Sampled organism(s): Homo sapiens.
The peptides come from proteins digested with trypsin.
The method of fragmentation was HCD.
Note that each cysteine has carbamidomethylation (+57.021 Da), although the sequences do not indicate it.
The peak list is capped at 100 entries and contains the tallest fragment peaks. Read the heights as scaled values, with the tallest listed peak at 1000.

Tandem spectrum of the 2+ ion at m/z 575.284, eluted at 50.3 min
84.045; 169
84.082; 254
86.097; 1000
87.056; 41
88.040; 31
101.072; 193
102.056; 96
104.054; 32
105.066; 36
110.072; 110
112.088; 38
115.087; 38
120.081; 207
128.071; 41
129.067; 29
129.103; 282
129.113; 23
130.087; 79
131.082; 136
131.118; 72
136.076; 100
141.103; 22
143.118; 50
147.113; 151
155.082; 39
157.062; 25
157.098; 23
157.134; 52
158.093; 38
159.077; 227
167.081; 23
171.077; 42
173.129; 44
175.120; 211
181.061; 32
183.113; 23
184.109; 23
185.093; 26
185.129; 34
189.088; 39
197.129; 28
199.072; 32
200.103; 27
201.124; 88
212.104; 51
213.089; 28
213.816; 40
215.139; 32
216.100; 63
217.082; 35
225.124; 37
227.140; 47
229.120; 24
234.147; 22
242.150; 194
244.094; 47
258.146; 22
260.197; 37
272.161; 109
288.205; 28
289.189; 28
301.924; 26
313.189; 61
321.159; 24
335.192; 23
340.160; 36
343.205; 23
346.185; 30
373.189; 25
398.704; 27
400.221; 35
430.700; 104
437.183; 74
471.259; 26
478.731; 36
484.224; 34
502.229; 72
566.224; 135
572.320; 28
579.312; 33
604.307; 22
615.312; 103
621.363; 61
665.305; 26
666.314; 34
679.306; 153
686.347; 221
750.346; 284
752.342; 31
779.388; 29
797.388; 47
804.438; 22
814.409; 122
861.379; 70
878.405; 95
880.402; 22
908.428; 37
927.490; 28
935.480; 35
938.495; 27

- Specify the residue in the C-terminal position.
  R (arginine).

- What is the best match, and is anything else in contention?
  SALQALEM(+15.99)DR
Probability: 0.99

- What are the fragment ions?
  86.097 Imm-L/I | 750.346 y6 | 159.077 b2 | 686.347 y6-CH4SO | 175.120 y1 | 101.072 Imm-Q | 84.045 Imm-E-H2O | 679.306 y5 | 131.082 a2 | 566.224 y4 | 814.409 y7-CH4SO | 272.161 b3 | 430.700 y7-H2O^2 | 615.312 y5-CH4SO | 102.056 Imm-E | 878.405 y7 | 437.183 y3 | 502.229 y4-CH4SO | 861.379 y7-NH3 | 313.189 int(ALQ) | 158.093 y1-NH3 | 112.088 Imm-R-NH3 | 340.160 y5^2 | 400.221 b4 | 104.054 Imm-M | 88.040 Imm-D | 927.490 y8-CH4SO | 471.259 b5 | 129.113 Imm-R